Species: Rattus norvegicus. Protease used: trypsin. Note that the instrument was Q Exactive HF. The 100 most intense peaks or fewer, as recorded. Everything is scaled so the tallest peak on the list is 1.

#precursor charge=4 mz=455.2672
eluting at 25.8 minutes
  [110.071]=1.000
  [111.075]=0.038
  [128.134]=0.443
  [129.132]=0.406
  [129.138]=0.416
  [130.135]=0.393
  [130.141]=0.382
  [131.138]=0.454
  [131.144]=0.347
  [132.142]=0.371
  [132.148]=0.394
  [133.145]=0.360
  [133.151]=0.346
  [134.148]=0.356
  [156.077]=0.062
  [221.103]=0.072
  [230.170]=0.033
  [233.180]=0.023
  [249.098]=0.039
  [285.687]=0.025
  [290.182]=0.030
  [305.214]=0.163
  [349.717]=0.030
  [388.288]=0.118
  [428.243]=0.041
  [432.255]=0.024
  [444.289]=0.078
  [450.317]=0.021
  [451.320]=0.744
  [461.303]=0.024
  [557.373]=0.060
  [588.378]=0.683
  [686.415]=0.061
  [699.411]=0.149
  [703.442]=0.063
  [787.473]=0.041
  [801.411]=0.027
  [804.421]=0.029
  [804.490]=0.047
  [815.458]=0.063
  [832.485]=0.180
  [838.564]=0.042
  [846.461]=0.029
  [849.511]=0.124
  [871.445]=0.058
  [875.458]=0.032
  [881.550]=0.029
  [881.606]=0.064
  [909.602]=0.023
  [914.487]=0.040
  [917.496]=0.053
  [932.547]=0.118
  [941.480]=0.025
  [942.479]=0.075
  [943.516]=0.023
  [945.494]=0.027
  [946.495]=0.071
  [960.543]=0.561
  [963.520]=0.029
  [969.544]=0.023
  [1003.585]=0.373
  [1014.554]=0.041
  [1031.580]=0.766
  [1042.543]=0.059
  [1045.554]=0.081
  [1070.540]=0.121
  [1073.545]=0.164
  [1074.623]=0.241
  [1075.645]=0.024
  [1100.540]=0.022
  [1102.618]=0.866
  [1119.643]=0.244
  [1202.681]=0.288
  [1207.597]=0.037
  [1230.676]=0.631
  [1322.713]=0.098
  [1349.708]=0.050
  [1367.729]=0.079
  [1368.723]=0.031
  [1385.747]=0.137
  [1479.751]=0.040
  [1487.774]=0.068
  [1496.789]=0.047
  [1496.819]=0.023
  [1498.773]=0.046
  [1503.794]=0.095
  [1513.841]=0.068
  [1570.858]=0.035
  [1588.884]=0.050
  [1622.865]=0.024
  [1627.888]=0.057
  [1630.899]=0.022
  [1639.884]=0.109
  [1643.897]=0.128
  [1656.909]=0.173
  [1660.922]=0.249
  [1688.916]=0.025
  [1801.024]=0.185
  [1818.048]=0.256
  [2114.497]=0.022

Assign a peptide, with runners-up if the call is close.
(+304.21)-RLEEQAAQHK(+304.21)
Certainty: 99%
Not ruled out: n/a

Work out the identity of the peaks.
451.320 (y1), 588.378 (y2), 787.473 (y4), 703.442 (b3), 832.485 (b4), 960.543 (b5), 1031.580 (b6), 1102.618 (b7), 1230.676 (b8), 1367.729 (b9), 699.411 (y3-NH3), 969.544 (y6-NH3), 557.373 (b2-NH3), 686.415 (b3-NH3), 815.458 (b4-NH3), 943.516 (b5-NH3), 1014.554 (b6-NH3), 804.490 (a4), 932.547 (a5), 1003.585 (a6), 1074.623 (a7), 1202.681 (a8), 1818.048 (parent), 110.071 (imm H), 305.214 (whole tag), 128.134 (tag reporter), 129.132 (tag reporter), 129.138 (tag reporter), 130.135 (tag reporter), 130.141 (tag reporter), 131.138 (tag reporter), 131.144 (tag reporter), 132.142 (tag reporter), 132.148 (tag reporter), 133.145 (tag reporter), 133.151 (tag reporter), 134.148 (tag reporter), 111.075 (imm H M+1), 1368.723 (b9 M+1)

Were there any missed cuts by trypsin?
1 (after R1).